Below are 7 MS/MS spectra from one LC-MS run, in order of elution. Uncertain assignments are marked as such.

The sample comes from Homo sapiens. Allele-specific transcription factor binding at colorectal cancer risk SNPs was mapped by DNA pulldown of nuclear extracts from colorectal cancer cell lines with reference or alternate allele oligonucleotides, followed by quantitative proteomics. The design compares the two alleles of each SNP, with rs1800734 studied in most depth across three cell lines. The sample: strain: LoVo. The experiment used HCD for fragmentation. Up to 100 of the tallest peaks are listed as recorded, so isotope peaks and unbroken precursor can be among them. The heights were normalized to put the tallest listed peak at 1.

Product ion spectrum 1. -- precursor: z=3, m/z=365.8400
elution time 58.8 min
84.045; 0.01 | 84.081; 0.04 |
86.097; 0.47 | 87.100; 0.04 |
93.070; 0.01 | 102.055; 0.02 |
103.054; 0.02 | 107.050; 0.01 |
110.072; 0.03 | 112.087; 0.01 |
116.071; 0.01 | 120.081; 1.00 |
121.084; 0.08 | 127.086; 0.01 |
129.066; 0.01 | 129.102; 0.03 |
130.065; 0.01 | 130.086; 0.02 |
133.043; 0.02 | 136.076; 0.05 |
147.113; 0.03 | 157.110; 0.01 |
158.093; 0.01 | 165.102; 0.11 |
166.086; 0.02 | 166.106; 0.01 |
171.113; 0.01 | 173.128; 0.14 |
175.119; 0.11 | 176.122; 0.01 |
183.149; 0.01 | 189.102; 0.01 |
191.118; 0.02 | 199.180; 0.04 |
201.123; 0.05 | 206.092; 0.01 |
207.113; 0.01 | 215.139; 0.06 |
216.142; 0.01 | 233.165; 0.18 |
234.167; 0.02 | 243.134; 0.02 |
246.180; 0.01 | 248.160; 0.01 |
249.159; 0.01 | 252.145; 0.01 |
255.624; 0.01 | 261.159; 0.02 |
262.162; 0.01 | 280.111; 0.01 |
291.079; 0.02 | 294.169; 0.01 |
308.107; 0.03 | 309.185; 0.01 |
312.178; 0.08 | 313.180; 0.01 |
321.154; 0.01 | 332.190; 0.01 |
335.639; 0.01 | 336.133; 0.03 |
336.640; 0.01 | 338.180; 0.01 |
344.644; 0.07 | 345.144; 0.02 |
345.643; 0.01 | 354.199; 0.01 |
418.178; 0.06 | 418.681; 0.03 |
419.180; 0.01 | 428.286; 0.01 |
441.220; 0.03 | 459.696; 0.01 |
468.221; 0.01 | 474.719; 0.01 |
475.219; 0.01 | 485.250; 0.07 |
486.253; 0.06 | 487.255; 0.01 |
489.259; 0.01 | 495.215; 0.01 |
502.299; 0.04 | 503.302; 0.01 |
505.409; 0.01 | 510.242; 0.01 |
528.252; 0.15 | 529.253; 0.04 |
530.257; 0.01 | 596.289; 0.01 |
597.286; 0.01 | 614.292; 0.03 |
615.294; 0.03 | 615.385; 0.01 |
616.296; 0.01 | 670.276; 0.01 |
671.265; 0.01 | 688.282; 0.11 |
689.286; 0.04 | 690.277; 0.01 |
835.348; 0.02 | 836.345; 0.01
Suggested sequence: FLFC[+57.0215]SEHR (99%)
Modified residues: carbamidomethylation on C4; Precursor error: +1.3 ppm; Matched intensity: 72%; Observed mass: 1094.498 Da
Annotated peaks:
mz,ion
84.045,E-H2O immonium
86.097,L/I immonium
87.100,L/I immonium M+1
102.055,E immonium
110.072,H immonium
112.087,R-NH3 immonium
120.081,F immonium
121.084,F immonium M+1
133.043,C(cam) immonium
158.093,y1-NH3
175.119,y1
176.122,y1 M+1
233.165,a2
234.167,a2 M+1
255.624,y4-H2O²⁺
261.159,b2
262.162,b2 M+1
280.111,internal-FC[+57.0215]-CO
294.169,y2-H2O
308.107,internal-FC[+57.0215]
312.178,y2
313.180,y2 M+1
335.639,y5-H2O²⁺
336.133,y5-NH3²⁺
344.644,y5²⁺
345.144,y5²⁺ M+1
345.643,y5²⁺ M+2
418.178,y6²⁺
418.681,y6²⁺ M+1
419.180,y6²⁺ M+2
441.220,y3
474.719,y7²⁺
475.219,y7²⁺ M+1
510.242,y4-H2O
528.252,y4
529.253,y4 M+1
530.257,y4 M+2
670.276,y5-H2O
688.282,y5
689.286,y5 M+1
835.348,y6
836.345,y6 M+1

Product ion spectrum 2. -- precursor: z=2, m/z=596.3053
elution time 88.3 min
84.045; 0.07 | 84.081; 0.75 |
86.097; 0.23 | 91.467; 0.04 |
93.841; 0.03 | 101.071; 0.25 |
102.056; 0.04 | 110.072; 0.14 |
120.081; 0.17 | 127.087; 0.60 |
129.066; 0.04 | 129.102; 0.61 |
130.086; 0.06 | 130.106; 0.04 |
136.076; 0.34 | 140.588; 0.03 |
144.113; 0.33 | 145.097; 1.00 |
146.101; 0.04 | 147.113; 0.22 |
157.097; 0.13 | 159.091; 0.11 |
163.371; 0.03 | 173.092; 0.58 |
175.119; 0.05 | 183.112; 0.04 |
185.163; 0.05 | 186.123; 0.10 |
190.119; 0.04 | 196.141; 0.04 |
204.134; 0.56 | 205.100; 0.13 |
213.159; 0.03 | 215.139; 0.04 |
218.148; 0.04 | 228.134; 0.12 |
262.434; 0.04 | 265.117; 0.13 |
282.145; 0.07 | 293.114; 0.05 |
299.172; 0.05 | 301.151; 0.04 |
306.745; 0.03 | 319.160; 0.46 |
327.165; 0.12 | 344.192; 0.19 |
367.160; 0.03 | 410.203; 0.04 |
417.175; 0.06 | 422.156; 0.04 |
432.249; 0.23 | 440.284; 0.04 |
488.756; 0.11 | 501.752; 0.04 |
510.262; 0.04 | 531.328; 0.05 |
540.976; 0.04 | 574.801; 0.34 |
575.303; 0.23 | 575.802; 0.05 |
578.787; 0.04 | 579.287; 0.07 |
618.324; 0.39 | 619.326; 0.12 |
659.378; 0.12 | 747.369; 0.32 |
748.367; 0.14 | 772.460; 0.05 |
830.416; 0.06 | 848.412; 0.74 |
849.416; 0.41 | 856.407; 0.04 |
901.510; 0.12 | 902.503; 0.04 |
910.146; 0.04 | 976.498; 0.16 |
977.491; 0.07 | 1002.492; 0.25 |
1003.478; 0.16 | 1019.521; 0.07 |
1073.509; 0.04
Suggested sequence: [+43.0058]-TAKTEWLDGK (55%); alternatively TAK[+43.0058]TEWLDGK (40%)
The fragments leave the site open.
Observed mass: 1190.596 Da
Annotated peaks under the best match:
mz,ion
84.045,E-H2O immonium
84.081,K-NH3 immonium
86.097,L/I immonium
102.056,E immonium
129.102,y1-H2O
130.086,y1-NH3
130.106,y1-H2O M+1
147.113,y1
159.091,W immonium
186.123,y2-H2O
204.134,y2
301.151,y3-H2O
319.160,y3
327.165,b3-NH3
344.192,b3
417.175,internal-TEW
432.249,y4
488.756,y8²⁺
618.324,y5
619.326,y5 M+1
747.369,y6
748.367,y6 M+1
848.412,y7
849.416,y7 M+1
856.407,b7-NH3
976.498,y8

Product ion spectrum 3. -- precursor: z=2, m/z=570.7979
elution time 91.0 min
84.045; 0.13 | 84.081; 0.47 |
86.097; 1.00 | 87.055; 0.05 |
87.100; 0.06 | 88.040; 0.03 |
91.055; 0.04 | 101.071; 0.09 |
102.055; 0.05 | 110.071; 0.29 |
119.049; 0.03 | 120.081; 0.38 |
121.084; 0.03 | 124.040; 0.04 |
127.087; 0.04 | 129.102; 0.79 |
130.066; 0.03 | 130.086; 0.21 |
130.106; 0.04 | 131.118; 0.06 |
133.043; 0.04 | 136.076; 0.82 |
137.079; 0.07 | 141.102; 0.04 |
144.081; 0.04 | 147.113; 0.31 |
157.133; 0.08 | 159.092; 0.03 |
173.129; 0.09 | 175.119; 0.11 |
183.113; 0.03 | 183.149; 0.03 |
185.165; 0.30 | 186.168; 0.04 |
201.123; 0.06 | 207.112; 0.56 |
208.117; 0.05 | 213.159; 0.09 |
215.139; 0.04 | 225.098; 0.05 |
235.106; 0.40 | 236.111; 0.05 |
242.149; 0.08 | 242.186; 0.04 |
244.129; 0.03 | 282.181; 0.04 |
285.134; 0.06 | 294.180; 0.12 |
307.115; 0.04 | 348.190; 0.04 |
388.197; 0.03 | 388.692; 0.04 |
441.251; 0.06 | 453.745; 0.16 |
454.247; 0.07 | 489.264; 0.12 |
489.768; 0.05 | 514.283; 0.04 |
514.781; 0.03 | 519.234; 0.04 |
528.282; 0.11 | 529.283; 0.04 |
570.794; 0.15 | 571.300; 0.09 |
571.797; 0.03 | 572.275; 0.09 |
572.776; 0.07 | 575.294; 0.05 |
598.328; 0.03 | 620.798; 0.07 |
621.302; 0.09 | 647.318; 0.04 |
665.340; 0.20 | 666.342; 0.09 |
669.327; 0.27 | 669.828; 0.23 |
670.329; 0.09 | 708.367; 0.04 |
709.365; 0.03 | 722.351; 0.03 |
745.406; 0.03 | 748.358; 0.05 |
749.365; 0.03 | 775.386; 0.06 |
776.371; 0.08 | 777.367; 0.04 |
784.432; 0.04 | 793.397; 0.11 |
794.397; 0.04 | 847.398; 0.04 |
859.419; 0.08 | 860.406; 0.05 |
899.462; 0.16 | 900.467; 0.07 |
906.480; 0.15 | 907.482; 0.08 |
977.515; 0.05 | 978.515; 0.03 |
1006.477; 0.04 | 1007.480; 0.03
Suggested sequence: YALQHSFFK (99%)
Modified residues: none; Precursor error: +4.3 ppm; Matched intensity: 71%; Observed mass: 1139.581 Da
Annotated peaks:
mz,ion
84.045,Q-NH3 immonium
84.081,K-NH3 immonium
86.097,L/I immonium
87.100,L/I immonium M+1
101.071,Q immonium
110.071,H immonium
120.081,F immonium
121.084,F immonium M+1
129.102,y1-H2O
130.086,y1-NH3
130.106,y1-H2O M+1
136.076,Y immonium
137.079,Y immonium M+1
147.113,y1
207.112,a2
208.117,a2 M+1
225.098,internal-HS
235.106,b2
236.111,b2 M+1
242.149,internal-LQ
294.180,y2
348.190,b3
388.197,y6-H2O²⁺
388.692,y6-NH3²⁺
441.251,y3
453.745,y7²⁺
454.247,y7²⁺ M+1
489.264,y8²⁺
489.768,y8²⁺ M+1
519.234,internal-HSFF
528.282,y4
529.283,y4 M+1
570.794,precursor²⁺
571.300,precursor²⁺ M+1
571.797,precursor²⁺ M+2
647.318,y5-H2O
665.340,y5
666.342,y5 M+1
775.386,y6-H2O
776.371,y6-NH3
777.367,y6-NH3 M+1
793.397,y6
794.397,y6 M+1
847.398,b7
906.480,y7
907.482,y7 M+1
977.515,y8
978.515,y8 M+1

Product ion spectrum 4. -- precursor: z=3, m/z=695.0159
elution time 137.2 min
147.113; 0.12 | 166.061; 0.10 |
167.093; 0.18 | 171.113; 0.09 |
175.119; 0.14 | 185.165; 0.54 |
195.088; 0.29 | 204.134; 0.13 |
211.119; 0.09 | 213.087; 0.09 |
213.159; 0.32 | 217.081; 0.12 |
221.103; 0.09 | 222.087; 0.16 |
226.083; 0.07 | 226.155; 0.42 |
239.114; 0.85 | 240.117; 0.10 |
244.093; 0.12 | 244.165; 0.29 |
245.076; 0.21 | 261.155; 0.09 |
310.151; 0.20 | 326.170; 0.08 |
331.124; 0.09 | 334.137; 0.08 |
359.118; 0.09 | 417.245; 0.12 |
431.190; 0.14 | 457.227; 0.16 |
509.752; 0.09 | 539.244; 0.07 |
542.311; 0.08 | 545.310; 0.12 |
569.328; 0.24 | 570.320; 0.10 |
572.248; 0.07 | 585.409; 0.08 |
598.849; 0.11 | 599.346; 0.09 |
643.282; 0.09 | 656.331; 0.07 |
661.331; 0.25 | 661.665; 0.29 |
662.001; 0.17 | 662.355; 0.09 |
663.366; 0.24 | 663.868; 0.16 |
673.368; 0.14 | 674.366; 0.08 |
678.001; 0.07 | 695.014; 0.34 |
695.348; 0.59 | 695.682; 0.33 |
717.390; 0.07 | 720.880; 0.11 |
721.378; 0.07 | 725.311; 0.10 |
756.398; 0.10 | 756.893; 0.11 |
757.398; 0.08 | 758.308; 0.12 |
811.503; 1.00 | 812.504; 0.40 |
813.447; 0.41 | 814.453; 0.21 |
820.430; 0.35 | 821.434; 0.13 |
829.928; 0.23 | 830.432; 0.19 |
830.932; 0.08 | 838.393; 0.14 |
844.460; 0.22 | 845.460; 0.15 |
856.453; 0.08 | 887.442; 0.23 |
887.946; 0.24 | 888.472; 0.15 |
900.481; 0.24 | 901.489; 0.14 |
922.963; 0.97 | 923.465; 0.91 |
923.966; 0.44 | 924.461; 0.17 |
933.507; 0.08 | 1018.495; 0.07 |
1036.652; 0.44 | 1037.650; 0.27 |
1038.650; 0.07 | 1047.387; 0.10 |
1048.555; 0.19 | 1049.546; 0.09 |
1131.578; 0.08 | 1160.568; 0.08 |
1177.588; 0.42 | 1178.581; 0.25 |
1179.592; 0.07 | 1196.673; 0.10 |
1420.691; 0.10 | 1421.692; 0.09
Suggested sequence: THADFADEC[+57.0215]PKPELLAIR (99%)
Modified residues: carbamidomethylation on C9; Precursor error: +2.6 ppm; Matched intensity: 54%; Observed mass: 2082.026 Da
Annotated peaks:
mz,ion
175.119,y1
211.119,a2
221.103,b2-H2O
239.114,b2
240.117,b2 M+1
310.151,b3
334.137,internal-ADF
572.248,b5
585.409,y5
598.849,y10²⁺
599.346,y10²⁺ M+1
643.282,b6
661.331,y17³⁺
661.665,y17³⁺ M+1
662.001,y17³⁺ M+2
663.366,y11²⁺
663.868,y11²⁺ M+1
695.014,precursor³⁺
695.348,precursor³⁺ M+1
695.682,precursor³⁺ M+2
720.880,y12²⁺
721.378,y12²⁺ M+1
756.398,y13²⁺
756.893,y13²⁺ M+1
757.398,y13²⁺ M+2
758.308,b7
811.503,y7
812.504,y7 M+1
829.928,y14²⁺
830.432,y14²⁺ M+1
830.932,y14²⁺ M+2
887.442,y15²⁺
887.946,y15²⁺ M+1
922.963,y16²⁺
923.465,y16²⁺ M+1
923.966,y16²⁺ M+2
924.461,y16²⁺ M+3
1036.652,y9
1037.650,y9 M+1
1038.650,y9 M+2
1047.387,b9
1196.673,y10

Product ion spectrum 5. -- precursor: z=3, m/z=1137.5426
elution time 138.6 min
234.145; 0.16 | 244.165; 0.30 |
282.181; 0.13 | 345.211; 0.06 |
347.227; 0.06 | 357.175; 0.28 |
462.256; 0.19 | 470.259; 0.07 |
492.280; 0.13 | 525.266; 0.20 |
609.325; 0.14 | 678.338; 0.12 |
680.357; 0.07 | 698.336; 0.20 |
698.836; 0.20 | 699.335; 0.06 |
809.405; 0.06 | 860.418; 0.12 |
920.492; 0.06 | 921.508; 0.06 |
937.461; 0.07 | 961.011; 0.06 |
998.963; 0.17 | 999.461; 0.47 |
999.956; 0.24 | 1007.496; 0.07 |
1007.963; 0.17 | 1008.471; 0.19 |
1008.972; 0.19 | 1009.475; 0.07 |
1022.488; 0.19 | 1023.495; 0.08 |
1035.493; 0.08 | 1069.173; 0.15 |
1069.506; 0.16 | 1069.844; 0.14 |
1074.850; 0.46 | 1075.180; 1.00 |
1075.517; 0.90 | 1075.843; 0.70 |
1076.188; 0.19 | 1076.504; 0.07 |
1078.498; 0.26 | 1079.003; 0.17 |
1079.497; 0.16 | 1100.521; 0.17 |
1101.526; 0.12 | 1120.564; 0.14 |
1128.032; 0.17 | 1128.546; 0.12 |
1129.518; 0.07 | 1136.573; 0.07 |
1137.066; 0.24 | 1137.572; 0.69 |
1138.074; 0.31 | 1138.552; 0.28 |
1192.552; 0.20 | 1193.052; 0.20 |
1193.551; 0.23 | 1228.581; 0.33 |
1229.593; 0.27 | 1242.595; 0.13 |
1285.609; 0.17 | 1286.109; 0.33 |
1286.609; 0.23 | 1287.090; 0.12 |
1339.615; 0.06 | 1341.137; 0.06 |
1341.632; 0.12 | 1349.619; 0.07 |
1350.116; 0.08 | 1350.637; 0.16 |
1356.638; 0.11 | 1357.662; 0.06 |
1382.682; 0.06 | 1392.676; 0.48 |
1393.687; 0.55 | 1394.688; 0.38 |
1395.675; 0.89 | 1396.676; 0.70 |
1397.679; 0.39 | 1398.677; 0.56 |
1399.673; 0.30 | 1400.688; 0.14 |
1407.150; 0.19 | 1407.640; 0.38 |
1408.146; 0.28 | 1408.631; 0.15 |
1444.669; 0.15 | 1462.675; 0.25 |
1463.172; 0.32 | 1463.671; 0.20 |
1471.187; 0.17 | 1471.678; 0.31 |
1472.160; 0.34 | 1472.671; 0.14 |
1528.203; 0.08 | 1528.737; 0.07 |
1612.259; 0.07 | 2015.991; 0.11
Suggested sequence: STPAIQDQSVEVSSNTGEETSKQETVADFTPK (90%)
Modified residues: none; Precursor error: +1.5 ppm; Matched intensity: 41%; Observed mass: 3409.606 Da
Annotated peaks:
mz,ion
244.165,y2
282.181,internal-PAI
345.211,y3
357.175,b4
470.259,b5
492.280,y4
525.266,internal-PAIQD
678.338,y6
1007.496,y9
1074.850,y30³⁺
1075.180,y30³⁺ M+1
1075.517,y30³⁺ M+2
1075.843,y30³⁺ M+3
1078.498,y20²⁺
1079.003,y20²⁺ M+1
1079.497,y20²⁺ M+2
1128.032,y21²⁺
1129.518,b22-H2O²⁺
1192.552,y22²⁺
1193.052,y22²⁺ M+1
1193.551,y22²⁺ M+2
1285.609,y24²⁺
1286.109,y24²⁺ M+1
1286.609,y24²⁺ M+2
1341.137,y25-NH3²⁺
1341.632,y25-NH3²⁺ M+1
1349.619,y25²⁺
1350.116,y25²⁺ M+1
1407.150,y26²⁺
1407.640,y26²⁺ M+1
1408.146,y26²⁺ M+2
1462.675,y27-NH3²⁺
1463.172,y27-NH3²⁺ M+1
1463.671,y27-NH3²⁺ M+2
1471.187,y27²⁺
1471.678,y27²⁺ M+1

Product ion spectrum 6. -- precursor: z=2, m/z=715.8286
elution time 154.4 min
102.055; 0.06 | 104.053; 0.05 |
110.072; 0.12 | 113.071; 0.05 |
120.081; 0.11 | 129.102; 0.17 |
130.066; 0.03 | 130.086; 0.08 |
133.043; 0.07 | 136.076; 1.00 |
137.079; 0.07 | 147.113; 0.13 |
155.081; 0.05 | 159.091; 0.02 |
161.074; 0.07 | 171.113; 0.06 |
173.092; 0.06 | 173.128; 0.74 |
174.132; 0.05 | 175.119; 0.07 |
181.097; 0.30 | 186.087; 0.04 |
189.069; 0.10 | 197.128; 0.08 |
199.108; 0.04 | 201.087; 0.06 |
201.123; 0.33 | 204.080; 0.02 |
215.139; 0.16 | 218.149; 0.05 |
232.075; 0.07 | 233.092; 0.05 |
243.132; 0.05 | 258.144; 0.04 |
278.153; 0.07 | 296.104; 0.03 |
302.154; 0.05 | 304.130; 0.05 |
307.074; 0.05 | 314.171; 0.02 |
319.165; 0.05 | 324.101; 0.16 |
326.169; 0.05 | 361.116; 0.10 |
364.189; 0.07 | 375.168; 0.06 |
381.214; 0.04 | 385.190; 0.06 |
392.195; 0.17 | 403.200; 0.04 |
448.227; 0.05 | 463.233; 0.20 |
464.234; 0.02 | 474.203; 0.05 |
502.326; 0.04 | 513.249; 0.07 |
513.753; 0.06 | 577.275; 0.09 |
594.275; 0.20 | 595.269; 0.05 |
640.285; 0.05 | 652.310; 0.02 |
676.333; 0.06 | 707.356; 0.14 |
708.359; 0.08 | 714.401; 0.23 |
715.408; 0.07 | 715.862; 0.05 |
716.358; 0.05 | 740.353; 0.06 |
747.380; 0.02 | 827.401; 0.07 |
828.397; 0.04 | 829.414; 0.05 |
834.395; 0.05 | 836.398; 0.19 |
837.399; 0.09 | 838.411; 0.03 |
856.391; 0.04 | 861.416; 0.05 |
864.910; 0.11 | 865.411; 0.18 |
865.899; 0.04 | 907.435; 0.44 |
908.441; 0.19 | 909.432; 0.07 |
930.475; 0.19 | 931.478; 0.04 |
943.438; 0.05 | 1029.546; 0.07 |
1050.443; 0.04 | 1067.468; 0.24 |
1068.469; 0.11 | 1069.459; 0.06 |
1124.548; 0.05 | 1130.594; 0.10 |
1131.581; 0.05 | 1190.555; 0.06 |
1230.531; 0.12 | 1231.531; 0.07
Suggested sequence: SLYC[+57.0215]AELMANMK (99%)
Modified residues: carbamidomethylation on C4; Precursor error: +1.6 ppm; Matched intensity: 60%; Observed mass: 1429.643 Da
Annotated peaks:
mz,ion
102.055,E immonium
104.053,M immonium
129.102,y1-H2O
130.086,y1-NH3
133.043,C(cam) immonium
136.076,Y immonium
137.079,Y immonium M+1
147.113,y1
173.092,internal-AE-CO
173.128,a2
174.132,a2 M+1
186.087,internal-AN
201.087,internal-AE
201.123,b2
204.080,internal-C[+57.0215]A-CO
215.139,internal-EL-CO
232.075,internal-C[+57.0215]A
243.132,internal-EL
278.153,y2
296.104,internal-YC[+57.0215]-CO
314.171,internal-AEL
324.101,internal-YC[+57.0215]
361.116,internal-C[+57.0215]AE
364.189,b3
375.168,y3-NH3
392.195,y3
463.233,y4
464.234,y4 M+1
474.203,internal-C[+57.0215]AEL
594.275,y5
707.356,y6
708.359,y6 M+1
836.398,y7
837.399,y7 M+1
907.435,y8
908.441,y8 M+1
1050.443,y9-NH3
1067.468,y9
1068.469,y9 M+1
1230.531,y10
1231.531,y10 M+1

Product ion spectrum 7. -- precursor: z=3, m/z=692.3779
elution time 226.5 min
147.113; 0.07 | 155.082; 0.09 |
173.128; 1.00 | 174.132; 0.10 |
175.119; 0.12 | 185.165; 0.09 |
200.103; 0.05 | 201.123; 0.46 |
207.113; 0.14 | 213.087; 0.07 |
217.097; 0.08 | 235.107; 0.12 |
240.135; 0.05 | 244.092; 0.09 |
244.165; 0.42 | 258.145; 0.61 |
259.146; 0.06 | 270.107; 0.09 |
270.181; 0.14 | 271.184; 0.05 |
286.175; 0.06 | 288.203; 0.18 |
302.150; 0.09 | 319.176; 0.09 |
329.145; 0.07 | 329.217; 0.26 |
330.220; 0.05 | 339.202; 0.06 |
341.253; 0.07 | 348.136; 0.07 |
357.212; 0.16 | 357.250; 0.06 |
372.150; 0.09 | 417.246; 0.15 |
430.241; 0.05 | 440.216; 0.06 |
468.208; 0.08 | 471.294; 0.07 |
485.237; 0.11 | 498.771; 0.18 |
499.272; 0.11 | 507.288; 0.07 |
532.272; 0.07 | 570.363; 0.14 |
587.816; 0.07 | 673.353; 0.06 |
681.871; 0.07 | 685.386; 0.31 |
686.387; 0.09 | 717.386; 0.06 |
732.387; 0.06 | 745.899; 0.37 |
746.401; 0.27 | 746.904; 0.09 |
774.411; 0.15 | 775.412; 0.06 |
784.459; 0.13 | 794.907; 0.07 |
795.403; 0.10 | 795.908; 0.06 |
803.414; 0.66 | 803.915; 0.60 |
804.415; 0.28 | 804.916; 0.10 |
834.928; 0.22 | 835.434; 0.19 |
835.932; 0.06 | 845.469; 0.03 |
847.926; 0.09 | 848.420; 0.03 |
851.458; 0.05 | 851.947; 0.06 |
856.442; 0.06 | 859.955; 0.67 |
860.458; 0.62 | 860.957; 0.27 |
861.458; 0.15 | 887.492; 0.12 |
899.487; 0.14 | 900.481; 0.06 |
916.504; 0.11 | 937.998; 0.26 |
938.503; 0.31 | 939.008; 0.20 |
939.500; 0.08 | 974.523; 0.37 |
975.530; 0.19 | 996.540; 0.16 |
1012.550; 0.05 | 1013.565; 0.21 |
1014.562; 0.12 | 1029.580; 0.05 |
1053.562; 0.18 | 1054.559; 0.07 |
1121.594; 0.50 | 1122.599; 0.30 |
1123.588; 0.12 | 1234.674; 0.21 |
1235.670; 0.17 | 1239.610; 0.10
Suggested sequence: SLGVLN[+0.9840]GAQLFSLNKDELR (99%)
Modified residues: deamidation on N6; Precursor error: +2.9 ppm; Matched intensity: 69%; Observed mass: 2074.112 Da
Annotated peaks:
mz,ion
173.128,a2
174.132,a2 M+1
175.119,y1
200.103,internal-AQ
201.123,b2
207.113,internal-FS-CO
217.097,internal-FS-H2O
235.107,internal-FS
240.135,b3-H2O
244.092,internal-N[+0.9840]GA
258.145,b3
259.146,b3 M+1
270.181,internal-LGV
271.184,internal-LGV M+1
288.203,y2
329.217,a4
330.220,a4 M+1
339.202,b4-H2O
357.212,b4
372.150,internal-N[+0.9840]GAQ
417.246,y3
532.272,y4
673.353,y11-NH3²⁺
681.871,y11²⁺
717.386,y12²⁺
745.899,y13²⁺
746.401,y13²⁺ M+1
746.904,y13²⁺ M+2
774.411,y6
775.412,y6 M+1
794.907,y14-NH3²⁺
795.403,y14-NH3²⁺ M+1
795.908,y14-NH3²⁺ M+2
803.414,y14²⁺
803.915,y14²⁺ M+1
804.415,y14²⁺ M+2
804.916,y14²⁺ M+3
859.955,y15²⁺
860.458,y15²⁺ M+1
860.957,y15²⁺ M+2
861.458,y15²⁺ M+3
887.492,y7
937.998,y17²⁺
938.503,y17²⁺ M+1
939.008,y17²⁺ M+2
974.523,y8
975.530,y8 M+1
1121.594,y9
1122.599,y9 M+1
1234.674,y10
1235.670,y10 M+1